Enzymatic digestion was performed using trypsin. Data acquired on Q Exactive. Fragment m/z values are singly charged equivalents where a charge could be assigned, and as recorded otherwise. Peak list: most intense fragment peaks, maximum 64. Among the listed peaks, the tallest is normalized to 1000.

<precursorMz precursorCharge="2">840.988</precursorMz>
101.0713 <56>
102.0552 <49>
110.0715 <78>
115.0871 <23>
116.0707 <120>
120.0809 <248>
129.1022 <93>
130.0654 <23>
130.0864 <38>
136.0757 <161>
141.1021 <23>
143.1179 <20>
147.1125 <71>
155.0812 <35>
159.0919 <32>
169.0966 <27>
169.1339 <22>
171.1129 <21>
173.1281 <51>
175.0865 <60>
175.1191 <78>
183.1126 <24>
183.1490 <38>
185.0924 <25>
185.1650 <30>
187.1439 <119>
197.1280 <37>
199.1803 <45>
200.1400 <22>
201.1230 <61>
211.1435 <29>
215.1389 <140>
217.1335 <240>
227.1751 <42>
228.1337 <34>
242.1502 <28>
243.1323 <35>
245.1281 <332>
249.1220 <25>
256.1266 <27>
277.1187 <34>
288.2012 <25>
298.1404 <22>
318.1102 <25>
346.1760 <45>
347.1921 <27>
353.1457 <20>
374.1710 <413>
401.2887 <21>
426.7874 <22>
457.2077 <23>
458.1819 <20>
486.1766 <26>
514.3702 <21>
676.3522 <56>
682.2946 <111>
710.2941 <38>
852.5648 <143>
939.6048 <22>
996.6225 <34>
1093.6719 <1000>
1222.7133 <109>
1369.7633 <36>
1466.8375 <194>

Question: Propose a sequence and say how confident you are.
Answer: TIPFEPGSPLQILLR, probability 99%

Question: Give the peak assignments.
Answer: 175.12 y1 +R, 288.20 y2 +L, 401.29 y3 +L, 514.37 y4 +I, 852.56 y7 +PLQ, 426.79 y7^2, 939.60 y8 +S, 996.62 y9 +G, 1093.67 y10 +P, 1222.71 y11 +E, 1466.84 y13 +PF, 215.14 b2 +TI, 197.13 b2-H2O, 187.14 a2, 155.08 internal PG, 183.15 internal IP-CO, 185.09 internal SP, 199.18 internal IL-CO, 211.14 internal IP, 217.13 internal PF-CO, 227.18 internal IL, 242.15 internal LQ, 245.13 internal PF, 249.12 internal FE-CO, 277.12 internal FE, 374.17 internal PFE, 101.07 Imm-Q, 102.06 Imm-E, 120.08 Imm-F

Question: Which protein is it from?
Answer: Laminin subunit beta-4 (lamb4, Q8JHV6), residues 655 to 669.

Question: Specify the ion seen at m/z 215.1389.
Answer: m/z 215.1389 represents b2, namely the first 2 residues (TI), charge 1+.